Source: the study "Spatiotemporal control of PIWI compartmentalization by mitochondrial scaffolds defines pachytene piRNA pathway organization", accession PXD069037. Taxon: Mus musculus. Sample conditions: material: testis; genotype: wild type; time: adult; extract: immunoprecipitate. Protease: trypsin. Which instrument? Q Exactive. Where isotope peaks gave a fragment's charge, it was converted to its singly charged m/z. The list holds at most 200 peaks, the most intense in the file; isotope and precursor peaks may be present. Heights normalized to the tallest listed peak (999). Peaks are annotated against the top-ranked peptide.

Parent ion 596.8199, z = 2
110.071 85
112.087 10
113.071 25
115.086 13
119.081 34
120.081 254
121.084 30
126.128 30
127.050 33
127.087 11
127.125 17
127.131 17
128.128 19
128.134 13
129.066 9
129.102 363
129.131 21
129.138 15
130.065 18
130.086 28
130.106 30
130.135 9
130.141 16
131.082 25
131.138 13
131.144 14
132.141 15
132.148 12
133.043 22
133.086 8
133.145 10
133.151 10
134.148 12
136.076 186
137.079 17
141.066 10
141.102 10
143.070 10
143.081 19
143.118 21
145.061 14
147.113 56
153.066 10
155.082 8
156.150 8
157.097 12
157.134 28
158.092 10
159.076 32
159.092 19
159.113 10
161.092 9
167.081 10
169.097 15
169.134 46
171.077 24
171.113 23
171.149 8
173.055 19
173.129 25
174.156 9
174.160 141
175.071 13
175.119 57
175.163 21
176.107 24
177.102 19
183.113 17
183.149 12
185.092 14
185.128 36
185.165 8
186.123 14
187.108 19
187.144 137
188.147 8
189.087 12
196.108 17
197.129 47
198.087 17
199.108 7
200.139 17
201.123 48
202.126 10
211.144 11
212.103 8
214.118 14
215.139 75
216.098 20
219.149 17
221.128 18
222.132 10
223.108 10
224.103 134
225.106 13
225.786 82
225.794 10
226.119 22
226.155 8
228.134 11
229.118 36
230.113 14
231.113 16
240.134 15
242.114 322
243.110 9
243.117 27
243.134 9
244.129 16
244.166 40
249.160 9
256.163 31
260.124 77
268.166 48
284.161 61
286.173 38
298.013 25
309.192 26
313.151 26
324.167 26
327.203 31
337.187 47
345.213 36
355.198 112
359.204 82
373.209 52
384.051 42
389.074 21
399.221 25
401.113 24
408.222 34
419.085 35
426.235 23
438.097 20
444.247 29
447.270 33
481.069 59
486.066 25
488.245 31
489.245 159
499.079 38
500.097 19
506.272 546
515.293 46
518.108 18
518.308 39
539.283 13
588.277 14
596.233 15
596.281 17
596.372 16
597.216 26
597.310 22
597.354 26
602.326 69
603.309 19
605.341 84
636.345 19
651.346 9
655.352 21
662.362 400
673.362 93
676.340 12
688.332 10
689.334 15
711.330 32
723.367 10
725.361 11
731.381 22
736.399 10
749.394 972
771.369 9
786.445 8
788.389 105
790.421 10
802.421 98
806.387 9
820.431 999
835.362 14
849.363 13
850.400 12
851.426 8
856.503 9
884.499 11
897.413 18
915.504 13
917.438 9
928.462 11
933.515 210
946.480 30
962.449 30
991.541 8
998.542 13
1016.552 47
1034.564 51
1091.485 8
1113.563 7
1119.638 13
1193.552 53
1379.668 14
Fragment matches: 506.272 y4, 605.341 y5 +V, 662.362 y6 +G, 749.394 y7 +S, 820.431 y8 +A, 933.515 y9 +L, 1034.564 y10 +T, 159.076 b2 +AS, 260.124 b3 +T, 373.209 b4 +L, 444.247 b5 +A, 489.245 y4-NH3, 731.381 y7-H2O, 802.421 y8-H2O, 915.504 y9-H2O, 1016.552 y10-H2O, 141.066 b2-H2O, 242.114 b3-H2O, 355.198 b4-H2O, 426.235 b5-H2O, 131.082 a2, 345.213 a4, 127.050 internal-SG-H2O, 129.102 internal-GV-CO, 145.061 internal-SG, 157.097 internal-GV, 157.134 internal-LA-CO, 161.092 internal-ST-CO, 167.081 internal-PS-H2O, 169.134 internal-VP-CO, 171.077 internal-ST-H2O, 185.092 internal-PS, 185.128 internal-LA, 187.144 internal-TL-CO, 189.087 internal-ST, 197.129 internal-VP, 198.087 internal-ASG-H2O, 215.139 internal-TL, 216.098 internal-ASG, 226.119 internal-SGV-H2O, 244.129 internal-SGV, 284.161 internal-VPS, 112.087 imm R-NH3, 120.081 imm F, 121.084 imm F+i, 188.147 internal-TL-CO+i, 243.117 b3-H2O+i
Top hit: ASTLASGVPSRF
Confidence in the match: 0.99
Other contenders: none in contention
Chemical formula: C52H85N15O17
Matched intensity: 60%
Measured neutral mass: 1191.625 Da
Specificity: one end was not made by the enzyme
Order not shown by the fragments: A1-S2, P9-F12